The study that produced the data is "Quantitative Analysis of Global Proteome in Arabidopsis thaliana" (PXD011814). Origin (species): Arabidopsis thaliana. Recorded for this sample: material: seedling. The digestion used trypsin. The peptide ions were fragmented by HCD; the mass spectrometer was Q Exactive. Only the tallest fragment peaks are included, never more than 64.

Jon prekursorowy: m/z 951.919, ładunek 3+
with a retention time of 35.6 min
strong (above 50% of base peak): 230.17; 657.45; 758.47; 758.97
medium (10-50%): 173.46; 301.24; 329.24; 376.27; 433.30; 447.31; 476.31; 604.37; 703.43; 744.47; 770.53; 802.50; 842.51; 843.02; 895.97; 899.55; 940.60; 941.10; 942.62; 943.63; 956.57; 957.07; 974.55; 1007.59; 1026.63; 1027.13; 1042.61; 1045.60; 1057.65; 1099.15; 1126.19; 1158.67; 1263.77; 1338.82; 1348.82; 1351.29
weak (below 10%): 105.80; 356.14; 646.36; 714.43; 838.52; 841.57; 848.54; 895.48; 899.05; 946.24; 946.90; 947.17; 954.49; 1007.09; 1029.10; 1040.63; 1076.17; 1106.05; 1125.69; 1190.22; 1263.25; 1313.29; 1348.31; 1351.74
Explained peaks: y1 +K[TMT6plex] at 376.27 | y2 +A at 447.31 | y4 +PI at 657.45 | y5 +L at 770.53 | y6 +A at 841.57 | y7 +T at 942.62 | y8 +D at 1057.65 | y11 +PAL at 1338.82 | y12++ +K[TMT6plex] at 848.54 | y14++ +AL at 940.60 | y16++ +GD at 1026.63 | y17++ +V at 1076.17 | y18++ +V at 1125.69 | y20++ +FQ at 1263.25 | b1 +[TMT6plex]-V at 329.24 | b2 +F at 476.31 | b3 +Q at 604.37 | b4 +V at 703.43 | b5 +V at 802.50 | b7 +GD at 974.55 | b8 +A at 1045.60 | b9 +L at 1158.67 | b10++ +K[TMT6plex] at 758.47 | b12++ +PA at 842.51 | b13++ +L at 899.05 | b14++ +D at 956.57 | b15++ +T at 1007.09 | b16++ +A at 1042.61 | b17++ +L at 1099.15 | y8-NH3 at 1040.63 | a1 at 301.24 | precursor-NH3+++ at 946.24 | intact tag at 230.17 | b10++ iso1 at 758.97 | b12++ iso1 at 843.02 | b13++ iso1 at 899.55 | y14++ iso1 at 941.10 | b14++ iso1 at 957.07 | b15++ iso1 at 1007.59 | y16++ iso1 at 1027.13 | y18++ iso1 at 1126.19
ID: [TMT6plex]-VFQVVGDALK[TMT6plex]PALDTALPIAK[TMT6plex] (99%)
Modified residues: a TMT 6/10/11-plex tag on the N-terminus, a TMT 6/10/11-plex tag on K10 and a TMT 6/10/11-plex tag on K21 | Formula: C125[13C]12H228N27[15N]3O34 | Monoisotopic mass: 2852.7348 Da | Intensity explained: 81% | Bond coverage: 17 of 20 | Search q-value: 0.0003 | Measured neutral mass: 2852.735 Da